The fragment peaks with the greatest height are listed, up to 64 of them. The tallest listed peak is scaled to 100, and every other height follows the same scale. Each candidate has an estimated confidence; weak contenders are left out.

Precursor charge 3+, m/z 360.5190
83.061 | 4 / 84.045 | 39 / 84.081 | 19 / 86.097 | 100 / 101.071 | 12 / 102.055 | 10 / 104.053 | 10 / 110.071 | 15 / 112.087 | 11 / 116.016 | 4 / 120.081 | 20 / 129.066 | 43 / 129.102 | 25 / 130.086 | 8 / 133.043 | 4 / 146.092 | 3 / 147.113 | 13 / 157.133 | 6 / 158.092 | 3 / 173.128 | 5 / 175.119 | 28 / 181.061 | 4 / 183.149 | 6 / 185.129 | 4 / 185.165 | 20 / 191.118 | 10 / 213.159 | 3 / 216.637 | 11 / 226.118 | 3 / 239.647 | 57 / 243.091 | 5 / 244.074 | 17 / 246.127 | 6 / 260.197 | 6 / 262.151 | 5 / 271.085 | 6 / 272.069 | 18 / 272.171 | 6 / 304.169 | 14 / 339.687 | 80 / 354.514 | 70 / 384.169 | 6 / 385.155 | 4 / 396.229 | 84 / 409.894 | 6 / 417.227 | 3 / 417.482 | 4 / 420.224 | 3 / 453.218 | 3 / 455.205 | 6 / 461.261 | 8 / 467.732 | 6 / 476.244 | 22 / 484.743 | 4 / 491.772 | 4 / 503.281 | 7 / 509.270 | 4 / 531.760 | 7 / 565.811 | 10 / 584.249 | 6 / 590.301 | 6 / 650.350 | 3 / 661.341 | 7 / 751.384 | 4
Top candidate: QC(cam)LAEFRR - 99%
Monoisotopic mass: 1078.5342 Da
Precursor mass error: +0.9 ppm
Matched intensity: 67%
Backbone bonds with an ion: 6 of 7
Protein: Probable rRNA-processing protein EBP2 (Ebna1bp2, Q9D903)
Protein positions: 55-62
Measured neutral mass: 1078.535 Da
Order not fixed by the main ion series: F6-R7
Annotated peaks: {"y1": 175.119, "y3++": 239.647, "y4++": 304.169, "y5++": 339.687, "y6++": 396.229, "y7++": 476.244, "b7++": 453.218, "y1-NH3": 158.092, "y3-NH3": 461.261, "y4-NH3": 590.301, "y5-NH3": 661.341, "y7-NH3++": 467.732, "b2-H2O": 271.085, "b2-NH3": 272.069, "b3-H2O": 384.169, "b3-NH3": 385.155, "b4-H2O": 455.205, "b5-H2O": 584.249, "a1": 101.071, "parent-H2O+++": 354.514, "int. LA-CO": 157.133, "int. LA": 185.129, "immonium E-H2O": 84.045, "immonium L/I": 86.097, "immonium E": 102.055, "immonium R-NH3": 112.087, "immonium F": 120.081, "immonium C(cam)": 133.043}

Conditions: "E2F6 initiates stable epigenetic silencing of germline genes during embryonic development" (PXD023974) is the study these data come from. Species: Mus musculus. Sample conditions: strain: E14TG2a embryonic stem cells; material: nuclear extract; genotype: control (no tagged E2F6); treatment: anti-HA immunoprecipitation. The spectra were recorded on Q Exactive Plus.